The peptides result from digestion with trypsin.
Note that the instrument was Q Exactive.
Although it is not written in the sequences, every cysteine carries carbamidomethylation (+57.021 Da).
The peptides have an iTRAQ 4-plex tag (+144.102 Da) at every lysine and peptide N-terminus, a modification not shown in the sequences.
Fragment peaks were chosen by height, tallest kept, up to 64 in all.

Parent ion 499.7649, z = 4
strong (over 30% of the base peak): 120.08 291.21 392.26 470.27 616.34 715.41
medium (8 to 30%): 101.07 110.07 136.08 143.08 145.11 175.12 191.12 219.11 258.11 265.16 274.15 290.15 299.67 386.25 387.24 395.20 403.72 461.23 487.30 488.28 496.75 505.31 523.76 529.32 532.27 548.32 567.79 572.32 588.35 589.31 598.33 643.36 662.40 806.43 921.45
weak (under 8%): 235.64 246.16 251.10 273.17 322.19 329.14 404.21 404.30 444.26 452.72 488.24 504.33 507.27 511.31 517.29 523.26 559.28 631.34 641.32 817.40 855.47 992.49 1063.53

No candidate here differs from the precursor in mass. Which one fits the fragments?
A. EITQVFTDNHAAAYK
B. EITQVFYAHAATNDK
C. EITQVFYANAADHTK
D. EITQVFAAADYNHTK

Candidate D. For the b and y ions, the match counts are 8 for A, 8 for B, 11 for C and 21 for D.

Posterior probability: 99%
Annotation:
101.07: imm(Q)
110.07: imm(H)
120.08: imm(F)
136.08: imm(Y)
143.08: int(AA)
145.11: whole tag
191.12: int(FA-CO)
219.11: int(FA)
246.16: a1
258.11: int(AAD)
265.16: y3++
274.15: b1
290.15: int(FAA)
291.21: y1
322.19: y4++
329.14: int(AAAD)
387.24: b2
392.26: y2
395.20: y5-NH3++
403.72: y5++
452.72: y6-NH3++
461.23: y6++
470.27: b3-H2O
488.24: y7-NH3++
488.28: b3
496.75: y7++
511.31: y3-H2O
523.26: y8-H2O++
523.76: y8-NH3++
529.32: y3
532.27: y8++
559.28: y9-NH3++
567.79: y9++
588.35: a4
598.33: b4-H2O
616.34: b4
641.32: y10++
643.36: y4
715.41: b5
806.43: y5
921.45: y6
992.49: y7
1063.53: y8